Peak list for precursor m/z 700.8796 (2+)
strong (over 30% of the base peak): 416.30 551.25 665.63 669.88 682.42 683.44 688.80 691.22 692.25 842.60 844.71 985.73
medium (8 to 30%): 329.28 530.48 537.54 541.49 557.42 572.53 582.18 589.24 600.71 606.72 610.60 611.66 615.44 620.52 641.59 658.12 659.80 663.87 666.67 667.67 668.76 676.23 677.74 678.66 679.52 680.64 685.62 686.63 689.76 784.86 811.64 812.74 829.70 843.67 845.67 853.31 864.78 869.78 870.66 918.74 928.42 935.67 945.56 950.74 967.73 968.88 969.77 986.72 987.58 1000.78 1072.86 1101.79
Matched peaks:
* 329.28 = y3
* 416.30 = y4
* 572.53 = y6
* 842.60 = y9
* 1000.78 = y11
* 1101.79 = y12
* 829.70 = b9
* 985.73 = b11
* 1072.86 = b12
* 541.49 = b6-H2O
* 811.64 = b9-H2O
* 967.73 = b11-H2O
* 692.25 = p-H2O 2+
* 812.74 = b9-H2O isotope
* 843.67 = y9 isotope
* 986.72 = b11 isotope
Possible identities:
#1 VSLTSAGNVGVSPGR (prob. 0.90)
Chemical formula: C58H101N19O21
Calculated mass: 1399.7419 Da
Precursor error: +1.9 ppm
Intensity explained: 31%
Bonds covered: 6 of 14
Precursor neutral mass: 1399.745 Da

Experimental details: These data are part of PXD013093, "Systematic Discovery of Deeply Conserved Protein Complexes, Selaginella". The sample derives from Selaginella moellendorffii. For digestion, trypsin was used. Spectra from Orbitrap Fusion Lumos. Low-resolution MS/MS; allow 0.5 m/z on fragment masses.